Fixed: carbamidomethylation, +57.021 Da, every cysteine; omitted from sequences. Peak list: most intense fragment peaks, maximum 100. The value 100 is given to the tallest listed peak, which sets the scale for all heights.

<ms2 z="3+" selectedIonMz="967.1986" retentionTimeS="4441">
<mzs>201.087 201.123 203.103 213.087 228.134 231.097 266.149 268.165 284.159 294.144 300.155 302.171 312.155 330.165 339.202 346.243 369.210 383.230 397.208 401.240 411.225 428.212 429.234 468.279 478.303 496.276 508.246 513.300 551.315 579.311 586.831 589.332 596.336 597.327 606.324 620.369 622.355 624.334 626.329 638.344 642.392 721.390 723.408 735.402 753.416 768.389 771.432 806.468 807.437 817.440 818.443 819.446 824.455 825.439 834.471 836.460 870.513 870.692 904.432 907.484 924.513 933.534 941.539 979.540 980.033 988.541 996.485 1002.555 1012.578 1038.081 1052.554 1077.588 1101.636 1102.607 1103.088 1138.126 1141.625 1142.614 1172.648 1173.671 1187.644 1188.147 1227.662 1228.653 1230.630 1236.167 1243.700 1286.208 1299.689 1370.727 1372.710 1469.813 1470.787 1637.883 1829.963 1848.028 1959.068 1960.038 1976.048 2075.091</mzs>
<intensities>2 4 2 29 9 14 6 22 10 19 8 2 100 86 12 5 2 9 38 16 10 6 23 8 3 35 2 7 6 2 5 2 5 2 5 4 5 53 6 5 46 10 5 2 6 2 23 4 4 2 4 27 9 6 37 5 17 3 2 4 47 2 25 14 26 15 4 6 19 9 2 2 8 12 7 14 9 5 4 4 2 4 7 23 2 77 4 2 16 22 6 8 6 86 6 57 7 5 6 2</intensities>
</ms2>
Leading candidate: ETVVPVAEVQPIPAVAASEAAVEPAQAKK
Confidence in the match: 0.99
Other contenders: none found
Mods: none; Chemical formula: C129H215N33O42; Calculated mass: 2898.5702 Da; Mass error: +1.3 ppm; Matched intensity: 81%; Bond coverage: 21 of 28; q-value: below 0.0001; Species: Nasonia vitripennis; Order not shown by the fragments: E1-T2, P11-I12, P13-A14, P24-Q26, A27-K29
Peaks accounted for: 346.243 is y3; 642.392 is y6; 771.432 is y7; 870.513 is y8; 941.539 is y9; 1012.578 is y10; 1141.625 is y11; 1228.653 is y12; 1299.689 is y13; 1370.727 is y14; 1469.813 is y15; 735.402 is y15++; 1637.883 is y17; 819.446 is y17++; 1848.028 is y19; 1976.048 is y20; 988.541 is y20++; 1038.081 is y21++; 1102.607 is y22++; 1138.126 is y23++; 1187.644 is y24++; 1236.167 is y25++; 231.097 is b2; 330.165 is b3; 429.234 is b4; 825.439 is b8; 924.513 is b9; 1052.554 is b10; 1959.068 is b20; 753.416 is y7-H2O; 606.324 is y12-NH3++; 979.540 is y20-H2O++; 980.033 is y20-NH3++; 1227.662 is y25-NH3++; 213.087 is b2-H2O; 312.155 is b3-H2O; 411.225 is b4-H2O; 807.437 is b8-H2O; 203.103 is a2; 302.171 is a3; 401.240 is a4; 201.087 is int. AE; 201.123 is int. TV; 228.134 is int. VQ; 268.165 is int. PVA; 300.155 is int. VAE; 339.202 is int. QPI; 397.208 is int. PVAE; 428.212 is int. AEVQ; 478.303 is int. PIPAV; 496.276 is int. PVAEV; 624.334 is int. PVAEVQ; 1188.147 is y24++ iso1

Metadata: Sample source (organism): Nasonia vitripennis. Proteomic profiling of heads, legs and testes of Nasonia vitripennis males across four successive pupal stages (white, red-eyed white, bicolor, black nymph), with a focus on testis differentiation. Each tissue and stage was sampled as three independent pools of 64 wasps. Proteolysis: trypsin. What were the spectra measured on? Q Exactive HF.